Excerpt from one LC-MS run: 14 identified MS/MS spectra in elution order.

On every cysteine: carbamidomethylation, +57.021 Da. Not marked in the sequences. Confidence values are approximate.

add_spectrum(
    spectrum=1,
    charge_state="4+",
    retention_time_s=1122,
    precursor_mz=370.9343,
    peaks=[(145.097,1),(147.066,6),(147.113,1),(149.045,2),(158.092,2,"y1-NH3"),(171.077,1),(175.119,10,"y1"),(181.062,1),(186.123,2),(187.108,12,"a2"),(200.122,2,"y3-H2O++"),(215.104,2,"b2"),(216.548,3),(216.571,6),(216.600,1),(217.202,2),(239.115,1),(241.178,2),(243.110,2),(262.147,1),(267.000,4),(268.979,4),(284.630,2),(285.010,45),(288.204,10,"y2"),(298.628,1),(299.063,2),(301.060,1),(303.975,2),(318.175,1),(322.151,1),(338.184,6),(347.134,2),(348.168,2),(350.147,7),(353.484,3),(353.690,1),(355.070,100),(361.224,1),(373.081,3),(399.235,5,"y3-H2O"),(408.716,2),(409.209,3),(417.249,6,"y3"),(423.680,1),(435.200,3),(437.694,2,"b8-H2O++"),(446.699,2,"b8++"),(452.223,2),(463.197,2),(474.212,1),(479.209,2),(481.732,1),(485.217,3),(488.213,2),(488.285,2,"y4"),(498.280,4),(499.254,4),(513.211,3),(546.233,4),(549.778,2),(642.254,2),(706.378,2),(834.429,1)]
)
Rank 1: DVSQHHTSTAELR
How sure: confident
Next best: none

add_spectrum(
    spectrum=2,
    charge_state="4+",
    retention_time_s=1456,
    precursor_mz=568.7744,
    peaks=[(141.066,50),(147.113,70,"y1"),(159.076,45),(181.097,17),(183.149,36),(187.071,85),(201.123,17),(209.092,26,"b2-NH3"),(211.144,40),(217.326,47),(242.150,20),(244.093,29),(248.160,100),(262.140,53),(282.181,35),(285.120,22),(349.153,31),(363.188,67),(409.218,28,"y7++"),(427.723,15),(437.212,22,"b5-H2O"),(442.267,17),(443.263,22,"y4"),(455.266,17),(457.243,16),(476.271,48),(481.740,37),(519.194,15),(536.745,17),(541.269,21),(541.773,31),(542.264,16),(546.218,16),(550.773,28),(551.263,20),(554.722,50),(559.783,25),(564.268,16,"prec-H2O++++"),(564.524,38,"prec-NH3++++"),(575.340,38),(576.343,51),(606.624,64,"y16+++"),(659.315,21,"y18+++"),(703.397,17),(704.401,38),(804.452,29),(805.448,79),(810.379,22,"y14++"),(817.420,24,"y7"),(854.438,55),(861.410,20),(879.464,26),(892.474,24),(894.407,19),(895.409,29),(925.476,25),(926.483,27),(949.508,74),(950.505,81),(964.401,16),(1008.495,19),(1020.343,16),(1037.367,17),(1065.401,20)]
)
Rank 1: QPASAPTSTDHQPHPNYPAQK
How sure: fairly confident
Next best: none
Apparently also in the isolation window: ADGSTQVIDTK, 2+, precursor 567.79. Ions: b2 187.071, b3 244.093, y2 248.160, y3 363.188, y4 476.271, y5 575.340, y6 703.397, y7 804.452

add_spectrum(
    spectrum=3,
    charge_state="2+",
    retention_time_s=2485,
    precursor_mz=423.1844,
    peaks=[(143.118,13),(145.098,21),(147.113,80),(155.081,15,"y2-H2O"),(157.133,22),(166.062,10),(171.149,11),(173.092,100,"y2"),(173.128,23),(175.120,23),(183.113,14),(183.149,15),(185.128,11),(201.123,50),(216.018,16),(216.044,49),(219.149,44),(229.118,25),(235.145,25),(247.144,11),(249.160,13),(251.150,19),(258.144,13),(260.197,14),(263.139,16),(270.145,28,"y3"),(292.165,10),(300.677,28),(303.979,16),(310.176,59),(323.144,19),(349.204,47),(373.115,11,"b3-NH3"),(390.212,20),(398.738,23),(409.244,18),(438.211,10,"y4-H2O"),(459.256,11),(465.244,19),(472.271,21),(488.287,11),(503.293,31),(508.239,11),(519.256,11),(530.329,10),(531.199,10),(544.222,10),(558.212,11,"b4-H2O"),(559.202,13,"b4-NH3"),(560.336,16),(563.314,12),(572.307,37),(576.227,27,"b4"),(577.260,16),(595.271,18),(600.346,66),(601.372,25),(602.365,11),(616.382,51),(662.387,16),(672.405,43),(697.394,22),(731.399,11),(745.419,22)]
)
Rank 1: QM(ox)NWPPG
How sure: fairly confident
Next best: none

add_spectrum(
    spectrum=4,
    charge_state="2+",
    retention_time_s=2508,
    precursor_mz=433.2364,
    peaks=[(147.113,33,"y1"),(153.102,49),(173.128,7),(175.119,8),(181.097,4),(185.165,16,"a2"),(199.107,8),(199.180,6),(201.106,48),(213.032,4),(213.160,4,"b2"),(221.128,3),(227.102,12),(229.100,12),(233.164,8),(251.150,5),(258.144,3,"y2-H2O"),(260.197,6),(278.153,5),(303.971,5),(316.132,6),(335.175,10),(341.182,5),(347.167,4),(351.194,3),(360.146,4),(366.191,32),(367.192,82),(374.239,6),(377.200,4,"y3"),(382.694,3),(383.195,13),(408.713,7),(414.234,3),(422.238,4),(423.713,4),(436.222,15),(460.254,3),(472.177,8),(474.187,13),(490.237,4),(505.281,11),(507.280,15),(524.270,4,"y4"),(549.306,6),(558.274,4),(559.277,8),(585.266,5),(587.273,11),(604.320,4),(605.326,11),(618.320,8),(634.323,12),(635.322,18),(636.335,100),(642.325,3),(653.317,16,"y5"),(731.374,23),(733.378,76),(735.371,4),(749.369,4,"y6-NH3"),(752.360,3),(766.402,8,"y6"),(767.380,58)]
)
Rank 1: VLEFTEK
How sure: fairly confident
Next best: none
Apparently also in the isolation window: MPEMNIK, 2+, precursor 431.71. Ions: b2 229.100, y2 260.197, y3 374.239, y4 505.281, y5 634.323, y6 731.374

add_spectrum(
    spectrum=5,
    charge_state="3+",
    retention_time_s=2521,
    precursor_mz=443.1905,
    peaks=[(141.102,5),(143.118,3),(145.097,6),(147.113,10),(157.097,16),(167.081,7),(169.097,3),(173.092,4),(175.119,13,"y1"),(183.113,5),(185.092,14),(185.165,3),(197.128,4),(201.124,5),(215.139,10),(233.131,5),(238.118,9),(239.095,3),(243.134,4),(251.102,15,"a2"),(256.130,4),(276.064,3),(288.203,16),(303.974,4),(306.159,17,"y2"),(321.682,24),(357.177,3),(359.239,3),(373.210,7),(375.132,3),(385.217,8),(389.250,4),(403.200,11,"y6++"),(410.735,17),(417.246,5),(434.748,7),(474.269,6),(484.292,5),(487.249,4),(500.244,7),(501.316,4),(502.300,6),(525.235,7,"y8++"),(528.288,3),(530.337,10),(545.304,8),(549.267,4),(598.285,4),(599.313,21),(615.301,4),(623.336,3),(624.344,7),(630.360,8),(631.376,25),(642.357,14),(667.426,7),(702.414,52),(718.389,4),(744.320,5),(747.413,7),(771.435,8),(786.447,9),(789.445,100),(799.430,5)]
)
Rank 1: DYEDLRDDMR
How sure: fairly confident
Next best: none

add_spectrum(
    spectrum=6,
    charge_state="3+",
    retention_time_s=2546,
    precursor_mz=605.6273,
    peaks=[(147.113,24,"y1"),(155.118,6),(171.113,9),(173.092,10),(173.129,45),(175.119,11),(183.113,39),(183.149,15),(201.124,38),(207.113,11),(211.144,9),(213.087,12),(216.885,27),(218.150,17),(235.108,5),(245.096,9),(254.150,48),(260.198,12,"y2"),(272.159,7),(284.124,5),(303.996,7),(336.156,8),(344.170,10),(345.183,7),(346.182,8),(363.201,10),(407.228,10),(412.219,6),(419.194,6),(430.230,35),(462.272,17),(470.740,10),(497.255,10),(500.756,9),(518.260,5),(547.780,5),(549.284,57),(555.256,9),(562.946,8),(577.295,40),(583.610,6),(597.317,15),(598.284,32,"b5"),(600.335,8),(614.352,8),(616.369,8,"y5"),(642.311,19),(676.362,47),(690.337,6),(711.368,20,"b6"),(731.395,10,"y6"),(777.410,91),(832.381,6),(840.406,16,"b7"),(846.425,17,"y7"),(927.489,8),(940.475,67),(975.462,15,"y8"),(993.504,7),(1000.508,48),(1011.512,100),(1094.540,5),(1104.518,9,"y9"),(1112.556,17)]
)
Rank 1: KPENELEEDDQEVLK
How sure: fairly confident
Next best: none
Apparently also in the isolation window: VTAYTVDVTSR, 2+, precursor 606.32. Ions: y1 175.119, b2 201.124, b3 272.159, y3 363.201, y5 577.295, y6 676.362, y7 777.410, y8 940.475, y9 1011.512, y10 1112.556

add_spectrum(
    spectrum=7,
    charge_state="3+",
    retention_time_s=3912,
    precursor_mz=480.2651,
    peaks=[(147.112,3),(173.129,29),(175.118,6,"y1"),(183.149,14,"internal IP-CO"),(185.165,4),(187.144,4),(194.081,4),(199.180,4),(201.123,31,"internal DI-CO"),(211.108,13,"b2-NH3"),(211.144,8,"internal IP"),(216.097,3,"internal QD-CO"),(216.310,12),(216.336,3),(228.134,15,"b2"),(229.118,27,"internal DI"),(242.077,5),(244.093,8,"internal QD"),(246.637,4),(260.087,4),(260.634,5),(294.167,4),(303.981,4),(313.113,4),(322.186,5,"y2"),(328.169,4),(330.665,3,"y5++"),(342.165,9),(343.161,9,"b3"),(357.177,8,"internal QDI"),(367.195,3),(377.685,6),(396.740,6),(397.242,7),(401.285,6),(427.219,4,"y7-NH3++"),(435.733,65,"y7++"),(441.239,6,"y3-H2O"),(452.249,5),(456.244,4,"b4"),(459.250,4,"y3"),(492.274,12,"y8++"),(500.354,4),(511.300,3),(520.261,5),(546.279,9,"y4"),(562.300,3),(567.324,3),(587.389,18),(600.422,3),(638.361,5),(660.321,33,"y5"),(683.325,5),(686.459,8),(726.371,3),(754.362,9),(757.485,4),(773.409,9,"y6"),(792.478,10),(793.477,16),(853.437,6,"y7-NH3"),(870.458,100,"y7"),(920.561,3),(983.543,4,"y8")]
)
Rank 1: VQDIIPINSHFR
How sure: confident
Next best: none
Apparently also in the isolation window: RHPEYAVSVLLR, 3+, precursor 480.61. Ions: b2 294.167, y3 401.285, y4 500.354, b4 520.261, y5 587.389, b5 683.325, y6 686.459, b6 754.362, y8 920.561

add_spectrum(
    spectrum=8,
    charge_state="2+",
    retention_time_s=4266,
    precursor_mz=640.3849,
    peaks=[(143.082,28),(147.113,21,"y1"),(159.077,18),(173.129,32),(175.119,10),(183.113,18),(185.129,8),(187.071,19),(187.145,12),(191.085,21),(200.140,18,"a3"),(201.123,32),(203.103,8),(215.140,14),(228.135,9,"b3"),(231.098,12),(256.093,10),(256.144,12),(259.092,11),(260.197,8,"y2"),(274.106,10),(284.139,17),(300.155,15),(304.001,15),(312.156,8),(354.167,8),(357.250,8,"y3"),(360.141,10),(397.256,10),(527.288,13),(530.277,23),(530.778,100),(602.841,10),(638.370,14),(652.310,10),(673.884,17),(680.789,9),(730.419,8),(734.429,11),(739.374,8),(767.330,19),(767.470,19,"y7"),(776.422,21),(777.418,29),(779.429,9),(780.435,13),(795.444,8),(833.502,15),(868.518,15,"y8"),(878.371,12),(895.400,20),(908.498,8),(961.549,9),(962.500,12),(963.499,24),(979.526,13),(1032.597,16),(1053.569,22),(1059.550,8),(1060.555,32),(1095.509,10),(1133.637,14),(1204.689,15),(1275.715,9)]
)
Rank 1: VGAALTPELAPIK
How sure: fairly confident
Next best: none
Apparently also in the isolation window: VTEELAAATAQVSHLHLK, 3+, precursor 640.02. Ions: b2 201.123, y3 397.256, y6 734.429, y7 833.502, y9 1032.597, y10 1133.637, y11 1204.689, y12 1275.715

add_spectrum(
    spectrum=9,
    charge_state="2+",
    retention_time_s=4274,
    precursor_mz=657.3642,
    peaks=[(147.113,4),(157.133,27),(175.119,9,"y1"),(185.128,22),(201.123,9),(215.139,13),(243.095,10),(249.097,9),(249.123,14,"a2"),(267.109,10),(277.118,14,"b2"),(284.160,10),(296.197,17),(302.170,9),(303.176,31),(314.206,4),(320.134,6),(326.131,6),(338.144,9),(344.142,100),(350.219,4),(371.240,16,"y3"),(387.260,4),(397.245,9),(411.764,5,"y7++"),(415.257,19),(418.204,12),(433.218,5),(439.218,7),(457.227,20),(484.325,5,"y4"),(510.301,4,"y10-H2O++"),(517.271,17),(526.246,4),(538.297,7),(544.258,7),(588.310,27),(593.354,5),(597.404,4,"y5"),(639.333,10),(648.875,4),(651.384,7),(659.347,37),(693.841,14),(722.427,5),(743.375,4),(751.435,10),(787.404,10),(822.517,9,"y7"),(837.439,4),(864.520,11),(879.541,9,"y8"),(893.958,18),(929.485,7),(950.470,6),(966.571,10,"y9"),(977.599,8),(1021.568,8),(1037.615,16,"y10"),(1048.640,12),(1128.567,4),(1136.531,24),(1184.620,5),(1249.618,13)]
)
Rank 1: FEASGPQLLPVR
How sure: fairly confident
Next best: none
Apparently also in the isolation window: LASTLVHLGEYQAAVDGAR, 3+, precursor 657.68. Ions: b2 185.128, y3 303.176, y4 418.204, y5 517.271, y6 588.310, y7 659.347, y8 787.404, y9 950.470, b10 1021.568, y11 1136.531, y12 1249.618

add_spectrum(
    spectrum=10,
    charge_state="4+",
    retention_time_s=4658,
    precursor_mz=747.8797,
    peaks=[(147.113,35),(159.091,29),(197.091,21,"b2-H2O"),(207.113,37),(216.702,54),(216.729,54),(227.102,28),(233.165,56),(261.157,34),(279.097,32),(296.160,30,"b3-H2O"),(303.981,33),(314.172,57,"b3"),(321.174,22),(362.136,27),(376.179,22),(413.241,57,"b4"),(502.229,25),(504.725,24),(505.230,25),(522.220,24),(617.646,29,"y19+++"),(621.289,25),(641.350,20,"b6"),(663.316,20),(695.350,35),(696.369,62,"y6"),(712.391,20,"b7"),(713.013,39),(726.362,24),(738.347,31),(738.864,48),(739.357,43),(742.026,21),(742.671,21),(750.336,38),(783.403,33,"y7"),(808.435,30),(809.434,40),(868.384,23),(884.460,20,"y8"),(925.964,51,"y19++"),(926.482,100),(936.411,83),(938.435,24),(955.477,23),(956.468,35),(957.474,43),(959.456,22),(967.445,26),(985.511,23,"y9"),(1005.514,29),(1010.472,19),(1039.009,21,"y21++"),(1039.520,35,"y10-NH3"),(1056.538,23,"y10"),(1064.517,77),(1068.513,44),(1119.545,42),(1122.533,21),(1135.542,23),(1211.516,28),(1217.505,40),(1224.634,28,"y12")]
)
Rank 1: (ac)-ATVVVEAAEPEPSGSIANPAATTSPSLSHR
How sure: fairly confident
Next best: none

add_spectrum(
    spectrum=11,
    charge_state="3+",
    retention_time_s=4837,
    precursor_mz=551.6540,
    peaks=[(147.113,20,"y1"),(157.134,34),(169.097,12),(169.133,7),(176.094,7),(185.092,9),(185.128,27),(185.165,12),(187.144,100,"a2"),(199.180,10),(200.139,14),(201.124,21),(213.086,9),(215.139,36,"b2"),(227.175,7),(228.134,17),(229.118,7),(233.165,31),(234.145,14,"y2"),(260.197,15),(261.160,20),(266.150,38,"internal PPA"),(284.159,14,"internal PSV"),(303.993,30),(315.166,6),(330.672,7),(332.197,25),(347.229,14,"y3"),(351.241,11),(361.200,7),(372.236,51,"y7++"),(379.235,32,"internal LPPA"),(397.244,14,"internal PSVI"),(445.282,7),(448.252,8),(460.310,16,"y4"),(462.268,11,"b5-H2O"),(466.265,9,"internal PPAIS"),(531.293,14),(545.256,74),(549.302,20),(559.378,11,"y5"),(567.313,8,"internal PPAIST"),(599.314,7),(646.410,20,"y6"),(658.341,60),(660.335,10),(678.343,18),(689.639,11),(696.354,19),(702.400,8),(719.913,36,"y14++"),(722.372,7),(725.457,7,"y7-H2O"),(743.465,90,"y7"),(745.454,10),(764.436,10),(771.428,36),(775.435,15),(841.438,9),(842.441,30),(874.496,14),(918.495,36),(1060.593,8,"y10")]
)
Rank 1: TLPPAISTEPSVILSK
How sure: confident
Next best: none

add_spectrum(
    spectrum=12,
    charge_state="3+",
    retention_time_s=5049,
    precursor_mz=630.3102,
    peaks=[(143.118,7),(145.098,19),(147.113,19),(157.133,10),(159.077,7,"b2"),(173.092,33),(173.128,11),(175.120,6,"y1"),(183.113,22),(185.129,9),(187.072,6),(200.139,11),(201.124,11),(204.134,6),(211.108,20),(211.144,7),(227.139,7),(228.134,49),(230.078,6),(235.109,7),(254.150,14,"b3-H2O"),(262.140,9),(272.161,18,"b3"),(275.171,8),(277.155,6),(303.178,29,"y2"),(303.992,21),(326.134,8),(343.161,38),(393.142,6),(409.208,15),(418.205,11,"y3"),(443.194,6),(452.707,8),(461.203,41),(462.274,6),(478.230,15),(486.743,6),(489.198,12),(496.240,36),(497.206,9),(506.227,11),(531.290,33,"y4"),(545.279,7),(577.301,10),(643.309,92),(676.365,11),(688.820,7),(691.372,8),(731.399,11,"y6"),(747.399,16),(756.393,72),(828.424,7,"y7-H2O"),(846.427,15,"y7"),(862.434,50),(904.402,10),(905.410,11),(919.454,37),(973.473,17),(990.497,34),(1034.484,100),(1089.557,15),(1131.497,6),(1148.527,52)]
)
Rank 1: ASLLADEEDVDTVLDQR
How sure: fairly confident
Next best: none
Apparently also in the isolation window: LNDYIFSFDK, 2+, precursor 631.31. Ions: y1 147.113, b2 228.134, y2 262.140, b3 343.161, y3 409.208, y4 496.240, b4 506.227, y5 643.309, y6 756.393, y7 919.454, y8 1034.484, y9 1148.527

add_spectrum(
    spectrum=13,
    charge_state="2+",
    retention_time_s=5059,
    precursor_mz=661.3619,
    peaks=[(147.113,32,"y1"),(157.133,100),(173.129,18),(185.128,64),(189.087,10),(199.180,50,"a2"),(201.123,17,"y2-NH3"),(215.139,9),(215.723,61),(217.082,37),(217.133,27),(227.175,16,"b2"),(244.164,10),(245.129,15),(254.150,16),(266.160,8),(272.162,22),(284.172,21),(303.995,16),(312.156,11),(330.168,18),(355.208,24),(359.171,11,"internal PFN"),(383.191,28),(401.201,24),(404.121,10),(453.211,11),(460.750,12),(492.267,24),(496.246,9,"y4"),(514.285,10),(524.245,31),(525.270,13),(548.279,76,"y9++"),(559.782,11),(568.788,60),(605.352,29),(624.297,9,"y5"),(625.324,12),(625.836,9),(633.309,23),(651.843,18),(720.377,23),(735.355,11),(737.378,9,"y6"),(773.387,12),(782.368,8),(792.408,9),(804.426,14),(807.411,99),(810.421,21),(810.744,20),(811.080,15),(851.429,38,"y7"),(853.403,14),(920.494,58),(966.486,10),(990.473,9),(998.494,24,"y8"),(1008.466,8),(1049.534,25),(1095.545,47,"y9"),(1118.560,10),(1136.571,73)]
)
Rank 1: IIPFNIQDYAK
How sure: confident
Next best: none

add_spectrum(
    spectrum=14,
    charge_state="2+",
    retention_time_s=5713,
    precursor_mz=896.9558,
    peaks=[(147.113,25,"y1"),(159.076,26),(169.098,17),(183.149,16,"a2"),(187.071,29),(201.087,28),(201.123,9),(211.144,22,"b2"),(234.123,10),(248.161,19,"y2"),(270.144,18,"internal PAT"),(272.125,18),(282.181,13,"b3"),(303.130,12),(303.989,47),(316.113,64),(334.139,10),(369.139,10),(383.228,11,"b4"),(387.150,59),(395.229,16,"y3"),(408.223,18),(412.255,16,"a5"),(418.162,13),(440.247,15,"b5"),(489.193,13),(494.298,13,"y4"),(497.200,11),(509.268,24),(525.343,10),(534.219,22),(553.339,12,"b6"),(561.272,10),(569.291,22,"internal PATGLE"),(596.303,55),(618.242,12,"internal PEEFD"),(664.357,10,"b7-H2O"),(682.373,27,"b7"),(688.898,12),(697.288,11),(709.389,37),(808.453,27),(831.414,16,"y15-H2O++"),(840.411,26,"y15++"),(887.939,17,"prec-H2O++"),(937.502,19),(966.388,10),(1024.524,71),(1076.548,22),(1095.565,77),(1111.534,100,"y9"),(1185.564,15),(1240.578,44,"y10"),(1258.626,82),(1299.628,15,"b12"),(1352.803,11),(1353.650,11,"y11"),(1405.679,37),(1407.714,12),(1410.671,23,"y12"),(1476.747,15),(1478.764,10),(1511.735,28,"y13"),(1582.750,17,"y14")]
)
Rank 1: LPATGLEPEEFDVFTK
How sure: confident
Next best: none
Apparently also in the isolation window: DAEAFYASEVLSTNFK, 2+, precursor 896.43. Ions: b2 187.071, b3 316.113, b4 387.150, y3 408.223, y4 509.268, b5 534.219, y5 596.303, y6 709.389, y7 808.453, y8 937.502, y9 1024.524, y10 1095.565, y11 1258.626

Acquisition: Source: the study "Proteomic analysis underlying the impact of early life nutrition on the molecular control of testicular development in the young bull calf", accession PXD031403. The sample comes from Bos taurus. Holstein bull calves were fed a high or moderate plane of nutrition for the first 12 weeks of life. Testes parenchyma proteomes were compared to see how early life nutrition affects testicular development. The sample: material: testes parenchyma. Proteolytic enzyme: trypsin. Run on Q Exactive, fragmented with HCD.